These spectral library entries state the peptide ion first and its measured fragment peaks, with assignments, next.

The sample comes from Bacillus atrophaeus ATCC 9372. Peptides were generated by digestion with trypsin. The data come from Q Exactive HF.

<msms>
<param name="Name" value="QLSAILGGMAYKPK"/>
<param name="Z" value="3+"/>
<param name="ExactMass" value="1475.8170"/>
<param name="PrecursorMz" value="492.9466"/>
<Mz>102.055 104.053 110.071 113.071 120.081 129.066 129.102 130.065 130.086 131.081 136.075 141.066 147.113 157.134 159.076 159.092 171.113 175.119 185.128 185.164 196.144 197.128 199.180 210.641 213.160 214.155 224.139 225.122 226.155 228.135 233.129 242.149 244.165 246.092 246.123 254.156 260.106 261.124 272.160 274.118 283.176 284.171 292.164 294.144 303.177 303.684 304.691 312.156 317.129 337.188 355.198 364.198 365.182 369.201 372.259 374.213 379.204 382.210 383.196 397.714 400.219 402.245 403.876 424.752 426.226 452.192 467.295 468.285 480.190 482.200 482.766 495.290 496.287 501.316 506.277 513.303 535.328 536.322 556.285 567.341 588.349 595.333 596.329 598.310 604.811 606.358 618.843 652.313 658.328 695.857 722.419 723.413 730.401 737.405 758.394 774.274 774.424 794.423 851.441 964.521</Mz>
<rel_int>6 37 13 12 31 6 72 7 11 13 52 6 15 11 11 23 13 18 6 49 9 39 18 9 16 26 8 9 12 8 7 10 59 8 8 8 7 6 22 7 8 6 23 6 7 10 7 15 8 11 5 8 19 6 19 9 11 34 17 6 8 6 5 5 29 8 14 6 14 6 26 42 15 14 16 15 32 10 27 11 39 19 6 7 17 62 6 6 6 6 21 8 6 8 6 7 100 21 83 22</rel_int>
<assignment>"" "Imm-M" "" "" "" "" "y1-H2O" "" "y1-NH3" "int SA-CO" "Imm-Y" "int SA-H2O" "y1" "int AI-CO" "int SA" "" "int LG" "" "int AI" "" "" "" "" "" "" "a2" "b2-H2O" "b2-NH3" "y2-H2O" "int LGG" "" "b2" "y2" "int GGM" "" "" "int GMA" "" "int LSA" "" "" "" "int YK" "" "" "y5++" "" "b3-NH3" "int GGMA" "" "" "" "" "y6++" "y3" "" "" "b4-H2O" "b4-NH3" "y7++" "b4" "" "" "" "y8++" "" "" "" "" "" "y9++" "b5-H2O" "" "" "" "b5" "y4" "" "" "" "" "" "" "" "" "y5" "" "" "" "" "b8-H2O" "" "" "y6" "" "" "" "y7" "y8" "y9"</assignment>
</msms>
Probability correct: 99%

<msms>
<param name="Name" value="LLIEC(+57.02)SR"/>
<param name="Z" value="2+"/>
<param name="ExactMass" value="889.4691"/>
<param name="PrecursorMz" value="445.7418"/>
<Mz>70.066 72.081 73.047 74.061 84.045 84.081 86.097 91.058 102.055 110.072 129.102 130.086 134.547 136.075 141.101 147.113 149.044 157.133 162.201 167.055 168.055 171.113 175.118 199.180 208.953 215.140 223.063 225.042 227.175 243.133 245.126 262.151 265.876 275.208 303.464 306.966 324.987 332.657 341.017 342.996 345.622 355.067 359.028 381.141 405.156 410.649 413.150 422.181 427.672 429.088 436.180 436.678 533.213 544.079 549.413 551.224 573.298 657.566 664.307 704.375 777.387</Mz>
<rel_int>4 4 10 1 3 16 100 18 5 1 8 2 1 2 1 2 9 5 1 15 1 1 5 56 1 2 2 5 20 3 1 1 2 1 1 2 2 3 14 3 4 3 78 8 3 1 1 12 3 4 4 8 2 1 1 26 1 1 42 2 4</rel_int>
<assignment>"" "" "" "" "Imm-E-H2O" "" "Imm-L/I" "" "Imm-E" "" "" "" "" "" "" "" "" "" "" "" "" "" "y1" "a2" "" "int IE-CO" "" "" "b2" "int IE" "y2-NH3" "y2" "" "" "" "" "" "y5++" "" "" "" "" "" "" "y3-NH3" "" "" "y3" "" "" "" "" "y4-H2O" "" "" "y4" "" "" "y5" "" "y6"</assignment>
</msms>
Probability correct: 99%

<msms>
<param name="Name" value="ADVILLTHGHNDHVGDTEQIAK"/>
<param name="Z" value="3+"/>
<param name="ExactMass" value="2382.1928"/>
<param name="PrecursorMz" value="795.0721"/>
<Mz>185.671 187.071 213.159 218.150 258.146 278.357 286.139 331.232 371.230 399.222 441.281 459.289 512.306 689.378 698.349 698.867 700.029 700.361 700.685 712.359 712.850 715.294 760.856 761.347 771.846 789.400 820.375 827.875 829.384 829.881 830.870 861.430 879.913 884.417 927.943 936.449 937.438 960.484 962.944 963.470 983.989 992.996 1026.988 1027.482 1049.524 1097.538 1098.560 1286.628</Mz>
<rel_int>8 11 8 22 10 9 100 11 17 50 11 13 23 19 14 12 14 20 12 13 16 15 32 18 13 12 12 20 34 42 12 51 41 13 16 37 16 25 13 14 11 43 24 35 15 16 14 17</rel_int>
<assignment>"" "b2" "int VI" "y2" "a3" "" "b3" "y3" "a4" "b4" "y4-H2O" "y4" "b5" "y6" "" "" "y19+++" "y19+++ 13C" "" "b13++" "" "" "y14++" "" "" "p-NH3+++" "y15-H2O++" "" "y15++" "y15++ 13C" "" "y8" "y16++" "" "y17-NH3++" "y17++" "" "y9" "b18++" "" "y18-H2O++" "y18++" "b19++" "b19++ 13C" "y19++" "y10" "" "b12"</assignment>
</msms>
Probability correct: 99%

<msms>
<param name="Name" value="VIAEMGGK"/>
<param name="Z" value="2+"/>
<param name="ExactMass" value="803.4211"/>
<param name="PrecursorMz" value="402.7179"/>
<Mz>56.050 60.698 61.029 69.071 70.066 72.081 75.674 84.081 85.739 86.097 88.039 104.053 110.072 129.018 129.102 130.086 139.002 143.118 147.113 157.013 158.092 175.119 185.080 185.165 192.160 201.087 204.133 209.093 213.160 217.036 259.153 260.136 261.155 288.033 289.131 307.141 307.893 308.928 315.130 325.900 353.141 383.871 392.196 408.160 418.221 458.311 483.772 521.238 592.275</Mz>
<rel_int>4 3 3 4 5 60 3 17 3 100 5 3 7 25 19 2 6 3 6 28 5 28 59 88 3 7 8 3 16 6 10 2 20 3 13 5 3 4 4 4 3 5 31 3 4 10 4 7 47</rel_int>
<assignment>"" "" "" "" "" "Imm-V" "" "Imm-K-NH3" "" "Imm-L/I" "" "Imm-M" "" "" "y1-H2O" "y1-NH3" "" "" "y1" "" "" "" "" "a2" "" "int AE" "y2" "" "b2" "" "" "" "y3" "" "" "" "" "" "" "" "" "" "y4" "" "" "" "" "y5" "y6"</assignment>
</msms>
Probability correct: 99%

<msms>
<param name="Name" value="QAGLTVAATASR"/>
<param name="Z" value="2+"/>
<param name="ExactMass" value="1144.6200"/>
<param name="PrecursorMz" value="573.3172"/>
<Mz>84.045 84.081 86.097 101.071 110.071 120.081 126.641 129.102 133.145 138.168 143.118 147.113 154.097 155.081 172.108 173.128 175.119 182.092 183.076 199.180 200.103 227.175 239.113 239.148 257.124 324.138 325.188 328.223 333.186 347.229 352.199 376.251 434.233 436.217 438.221 454.224 487.287 505.272 535.292 546.265 555.290 555.793 564.312 565.305 576.308 675.374 776.424 803.462 806.415 889.497 920.461 946.531 1033.540</Mz>
<rel_int>13 35 100 7 6 6 6 23 5 5 10 12 14 13 19 6 17 20 7 35 21 17 9 5 15 5 15 6 7 12 12 7 10 29 6 25 7 23 6 6 9 12 64 7 73 49 71 10 7 11 19 46 8</rel_int>
<assignment>"Imm-Q-NH3" "" "Imm-L/I" "a1" "" "" "" "" "" "" "" "" "" "" "a2" "" "y1" "b2-H2O" "b2-NH3" "" "b2" "" "b3-H2O" "" "b3" "" "" "" "y3" "" "b4-H2O" "" "y4" "" "" "b5-NH3" "" "y5" "" "" "" "" "p-H2O++" "" "y6" "y7" "y8" "" "" "y9" "" "y10" ""</assignment>
</msms>
Probability correct: 99%

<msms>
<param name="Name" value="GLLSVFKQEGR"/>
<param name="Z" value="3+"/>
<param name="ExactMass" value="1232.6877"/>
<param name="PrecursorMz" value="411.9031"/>
<Mz>86.097 107.561 110.071 112.087 115.608 120.081 129.102 130.086 131.081 136.075 143.082 143.118 145.096 147.112 157.133 158.092 159.092 159.112 171.112 173.128 175.119 199.180 201.123 207.719 212.983 218.998 219.149 225.098 230.949 232.139 236.967 238.964 248.916 248.957 270.980 276.171 282.180 288.991 296.136 306.959 309.171 355.684 361.183 382.705 404.227 410.179 432.240 471.229 475.755 489.242 492.292 532.298 605.378 613.306 617.334 710.356 764.402 807.871 863.475 950.493</Mz>
<rel_int>100 3 8 3 3 32 29 4 3 5 4 52 4 4 3 4 4 18 15 4 9 3 8 3 5 4 6 6 8 8 5 6 8 4 6 6 7 9 5 4 4 6 6 10 3 5 7 4 22 23 7 8 6 4 20 4 29 3 4 5</rel_int>
<assignment>"Imm-L/I" "" "" "Imm-R-NH3" "" "Imm-F" "" "" "" "" "" "a2" "" "" "" "y1-NH3" "" "" "b2" "int LS-CO" "y1" "" "int LS" "" "" "" "" "" "" "y2" "" "" "" "" "" "int FK" "" "" "" "" "y5++" "" "y3" "y6++" "int FKQ" "" "y7++" "y4-H2O" "y8++" "y4" "" "y9++" "" "" "y5" "" "y6" "" "y7" "y8"</assignment>
</msms>
Probability correct: 99%